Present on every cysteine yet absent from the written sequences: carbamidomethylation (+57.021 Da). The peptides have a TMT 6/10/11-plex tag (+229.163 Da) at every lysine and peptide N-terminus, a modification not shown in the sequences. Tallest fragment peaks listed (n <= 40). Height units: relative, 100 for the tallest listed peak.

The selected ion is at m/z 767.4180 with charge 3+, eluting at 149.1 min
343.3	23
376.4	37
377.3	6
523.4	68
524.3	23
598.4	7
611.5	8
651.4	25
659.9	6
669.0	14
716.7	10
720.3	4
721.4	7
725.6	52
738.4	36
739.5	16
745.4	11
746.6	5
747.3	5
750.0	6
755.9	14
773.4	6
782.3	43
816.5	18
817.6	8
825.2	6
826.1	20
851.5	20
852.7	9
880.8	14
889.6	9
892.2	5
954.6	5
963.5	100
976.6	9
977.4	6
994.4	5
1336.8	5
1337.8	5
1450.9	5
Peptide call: IPSAFACSGTDILSQFK
Chance of being right: 0.99
Chemical formula: C98[13C]8H168N22[15N]2O30S | Monoisotopic mass: 2299.2288 Da | Error: +1.5 ppm | Matched intensity: 85% | Bond coverage: 12 of 16 | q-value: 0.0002 | Measured neutral mass: 2299.232 Da | Order not shown by the fragments: P2-A4, S8-T10
Peak identities:
343.3	23 <b1>
376.4	37 <y1>
377.3	6 <y1 iso1>
523.4	68 <y2>
524.3	23 <y2 iso1>
598.4	7 <b4>
611.5	8 <b10++>
651.4	25 <y3>
659.9	6 <b11-H2O++>
669.0	14 <b11++>
716.7	10 <?>
720.3	4 <?>
721.4	7 <y4-NH3>
725.6	52 <b12++>
738.4	36 <y4>
739.5	16 <y4 iso1>
745.4	11 <b5>
746.6	5 <b5 iso1>
747.3	5 <?>
750.0	6 <?>
755.9	14 <?>
773.4	6 <?>
782.3	43 <b13++>
816.5	18 <b6>
817.6	8 <b6 iso1>
825.2	6 <?>
826.1	20 <?>
851.5	20 <y5>
852.7	9 <y5 iso1>
880.8	14 <?>
889.6	9 <b15++>
892.2	5 <?>
954.6	5 <?>
963.5	100 <b16++>
976.6	9 <b7>
977.4	6 <b7 iso1>
994.4	5 <?>
1336.8	5 <b11>
1337.8	5 <b11 iso1>
1450.9	5 <?>

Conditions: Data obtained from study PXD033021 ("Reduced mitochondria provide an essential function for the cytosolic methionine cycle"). Organism of origin: Paratrimastix pyriformis. Proteins were proteolysed with trypsin. MS/MS on Orbitrap Fusion, fragmentation by CID. Fragment tolerance: 0.5 m/z.